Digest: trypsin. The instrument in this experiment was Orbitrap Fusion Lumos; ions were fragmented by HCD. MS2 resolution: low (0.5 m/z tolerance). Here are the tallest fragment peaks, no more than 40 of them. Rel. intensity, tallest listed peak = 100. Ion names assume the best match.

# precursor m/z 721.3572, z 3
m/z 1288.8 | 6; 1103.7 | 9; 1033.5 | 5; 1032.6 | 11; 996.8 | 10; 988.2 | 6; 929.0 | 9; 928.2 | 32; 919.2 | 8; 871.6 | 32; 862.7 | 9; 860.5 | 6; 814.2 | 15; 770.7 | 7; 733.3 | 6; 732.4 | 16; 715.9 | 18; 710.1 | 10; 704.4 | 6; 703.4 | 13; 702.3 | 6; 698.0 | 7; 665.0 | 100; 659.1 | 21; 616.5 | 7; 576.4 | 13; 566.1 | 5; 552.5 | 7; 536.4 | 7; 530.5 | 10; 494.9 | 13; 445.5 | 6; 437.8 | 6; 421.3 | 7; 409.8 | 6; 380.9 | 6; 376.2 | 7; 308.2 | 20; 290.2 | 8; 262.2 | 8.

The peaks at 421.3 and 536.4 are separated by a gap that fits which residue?
For a gap of 115.1, the match is aspartate (D), with residue mass 115.0.

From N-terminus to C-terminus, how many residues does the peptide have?
22 residues in total.

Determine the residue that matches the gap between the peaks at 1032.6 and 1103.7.
The gap equals 71.1 and corresponds to alanine (A), which has a residue mass of 71.0.

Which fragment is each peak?
262.2 y2 +DK, 376.2 y3 +N, 576.4 y5 +SI, 732.4 y7 +GV, 860.5 y8 +K, 1032.6 y10 +GD, 1103.7 y11 +A, 552.5 y11²⁺, 616.5 y13²⁺ +GA, 1288.8 y14 +G, 770.7 y16²⁺ +HN, 814.2 y17²⁺ +S, 871.6 y18²⁺ +D, 928.2 y19²⁺ +L, 996.8 y20²⁺ +H, 665.0 y20³⁺, 698.0 y21³⁺ +V, 308.2 b3 +AVH, 421.3 b4 +L, 536.4 b5 +D, 380.9 b7²⁺ +SH, 437.8 b8²⁺ +N, 494.9 b10²⁺ +GG, 530.5 b11²⁺ +A, 566.1 b12²⁺ +A, 715.9 b15²⁺ +GDK, 919.2 y19-H2O²⁺, 290.2 b3-H2O, 733.3 y7 13C, 1033.5 y10 13C

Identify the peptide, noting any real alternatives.
AVHLDSHNGGAAGDKGVSINDK
Certainty: 0.99
Close rivals: none

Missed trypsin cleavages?
No cut occurred after K15, so the count is 1.

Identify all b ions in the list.
b3, b4, b5, b7, b8, b10, b11, b12 and b15.

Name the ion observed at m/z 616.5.
The m/z 616.5 peak is y13²⁺, meaning the last 13 residues (GAAGDKGVSINDK), charge 2+.